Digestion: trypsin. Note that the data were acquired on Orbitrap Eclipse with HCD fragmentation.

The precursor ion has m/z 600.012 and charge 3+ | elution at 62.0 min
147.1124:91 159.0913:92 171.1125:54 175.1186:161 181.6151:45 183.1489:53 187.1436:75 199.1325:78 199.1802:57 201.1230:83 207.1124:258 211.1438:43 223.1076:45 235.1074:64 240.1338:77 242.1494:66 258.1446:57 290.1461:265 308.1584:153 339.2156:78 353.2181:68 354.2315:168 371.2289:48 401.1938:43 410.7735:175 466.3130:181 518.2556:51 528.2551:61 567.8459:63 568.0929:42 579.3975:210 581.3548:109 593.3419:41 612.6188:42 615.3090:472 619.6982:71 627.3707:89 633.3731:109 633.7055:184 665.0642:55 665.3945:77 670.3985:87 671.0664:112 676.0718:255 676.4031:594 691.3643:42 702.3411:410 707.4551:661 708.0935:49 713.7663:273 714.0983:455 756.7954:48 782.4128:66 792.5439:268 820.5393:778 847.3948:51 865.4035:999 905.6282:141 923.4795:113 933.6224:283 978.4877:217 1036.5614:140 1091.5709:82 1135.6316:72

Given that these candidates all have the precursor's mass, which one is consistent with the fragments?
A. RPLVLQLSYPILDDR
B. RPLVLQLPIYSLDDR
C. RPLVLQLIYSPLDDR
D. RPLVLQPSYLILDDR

Option C: RPLVLQLIYSPLDDR. How many b and y ions match? 11 for A, 11 for B, 16 for C and 8 for D.

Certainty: 0.99
Marked peaks: y7 865.4035 | b7 820.5393 | b6 707.4551 | y5 615.3090 | y6 702.3411 | b8 933.6224 | a7 792.5439 | y2 290.1461 | y8 978.4877 | b5 579.3975 | b4 466.3130 | b7(2+) 410.7735 | b6(2+) 354.2315 | y1 175.1186 | y5(2+) 308.1584 | a8 905.6282 | y9 1091.5709 | internal-LQ 242.1494 | internal-PL-CO 183.1489 | y7-H2O 847.3948 | y4 518.2556 | internal-PL 211.1438